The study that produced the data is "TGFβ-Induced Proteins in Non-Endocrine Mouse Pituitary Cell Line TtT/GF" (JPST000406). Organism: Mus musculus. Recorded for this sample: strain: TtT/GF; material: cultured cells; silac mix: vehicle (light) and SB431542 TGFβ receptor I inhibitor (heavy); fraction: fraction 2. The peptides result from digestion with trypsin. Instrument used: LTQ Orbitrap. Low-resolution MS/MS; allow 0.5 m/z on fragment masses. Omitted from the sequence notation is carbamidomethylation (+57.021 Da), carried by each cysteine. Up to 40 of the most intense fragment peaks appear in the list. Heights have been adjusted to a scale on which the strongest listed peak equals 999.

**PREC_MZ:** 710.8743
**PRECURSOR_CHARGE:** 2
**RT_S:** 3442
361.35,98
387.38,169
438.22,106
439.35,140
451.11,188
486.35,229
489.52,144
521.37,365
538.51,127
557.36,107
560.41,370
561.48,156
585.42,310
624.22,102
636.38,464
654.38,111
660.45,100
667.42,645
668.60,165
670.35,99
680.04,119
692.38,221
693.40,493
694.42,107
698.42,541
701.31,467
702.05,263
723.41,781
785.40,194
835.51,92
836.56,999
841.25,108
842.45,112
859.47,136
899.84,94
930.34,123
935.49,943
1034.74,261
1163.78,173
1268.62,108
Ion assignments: 521.37 [y5]; 636.38 [y6 +D]; 723.41 [y7 +S]; 836.56 [y8 +L]; 935.49 [y9 +V]; 1034.74 [y10 +V]; 1163.78 [y11 +E]; 387.38 [b3 +WAE]; 486.35 [b4 +V]; 585.42 [b5 +V]; 698.42 [b6 +L]; 785.40 [b7 +S]; 1268.62 [b12]; 557.36 [a5]; 702.05 [p-H2O++]
Leading candidate: WAEVVLSDPEAAK[+6.0201] (0.99)
Modified residues: a heavy SILAC label on K13 | Share of listed intensity explained: 56% | Bonds covered: 8 of 12 | Protein's organism: Mus musculus